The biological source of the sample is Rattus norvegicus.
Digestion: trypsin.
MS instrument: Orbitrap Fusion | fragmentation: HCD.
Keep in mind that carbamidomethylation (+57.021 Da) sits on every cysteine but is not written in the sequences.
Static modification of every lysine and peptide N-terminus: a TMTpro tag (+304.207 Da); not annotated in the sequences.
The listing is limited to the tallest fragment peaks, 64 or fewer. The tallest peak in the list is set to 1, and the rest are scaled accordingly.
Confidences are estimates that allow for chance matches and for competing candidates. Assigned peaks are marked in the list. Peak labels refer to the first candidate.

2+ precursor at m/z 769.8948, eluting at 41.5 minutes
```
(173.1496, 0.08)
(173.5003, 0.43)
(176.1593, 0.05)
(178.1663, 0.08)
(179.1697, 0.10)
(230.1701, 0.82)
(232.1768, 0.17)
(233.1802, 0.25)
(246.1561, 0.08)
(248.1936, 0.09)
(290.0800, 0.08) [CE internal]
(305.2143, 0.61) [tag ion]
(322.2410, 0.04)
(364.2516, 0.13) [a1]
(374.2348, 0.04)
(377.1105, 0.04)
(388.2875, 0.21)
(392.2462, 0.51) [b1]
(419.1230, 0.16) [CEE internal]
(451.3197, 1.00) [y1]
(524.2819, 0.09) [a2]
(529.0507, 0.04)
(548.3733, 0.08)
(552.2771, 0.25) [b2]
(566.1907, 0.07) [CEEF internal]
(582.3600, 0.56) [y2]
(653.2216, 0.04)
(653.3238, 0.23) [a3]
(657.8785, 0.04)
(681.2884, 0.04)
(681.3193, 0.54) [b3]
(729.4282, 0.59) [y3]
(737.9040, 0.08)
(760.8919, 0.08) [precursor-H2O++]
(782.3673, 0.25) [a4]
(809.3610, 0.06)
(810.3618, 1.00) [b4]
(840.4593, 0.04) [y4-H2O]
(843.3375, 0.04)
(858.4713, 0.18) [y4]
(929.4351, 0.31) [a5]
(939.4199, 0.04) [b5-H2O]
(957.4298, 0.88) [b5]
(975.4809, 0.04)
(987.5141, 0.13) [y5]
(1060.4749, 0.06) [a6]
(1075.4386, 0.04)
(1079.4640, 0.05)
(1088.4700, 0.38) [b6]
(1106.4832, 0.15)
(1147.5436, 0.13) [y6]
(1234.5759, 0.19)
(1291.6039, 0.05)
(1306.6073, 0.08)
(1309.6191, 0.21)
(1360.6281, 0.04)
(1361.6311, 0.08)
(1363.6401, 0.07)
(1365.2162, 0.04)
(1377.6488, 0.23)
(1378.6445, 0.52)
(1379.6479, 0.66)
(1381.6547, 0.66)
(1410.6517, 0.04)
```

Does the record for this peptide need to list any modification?
No, none.

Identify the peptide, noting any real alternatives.
1) SCEEFMK (very strong)

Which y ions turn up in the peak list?
y1, y2, y3, y4, y5 and y6.

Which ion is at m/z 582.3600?
Peak m/z 582.3600 -> y2: the last 2 residues (MK), charge 1+.

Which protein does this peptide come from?
Calbindin (Calb1, P07171), residues 99 to 105.

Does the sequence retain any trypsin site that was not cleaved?
Missed sites: 0.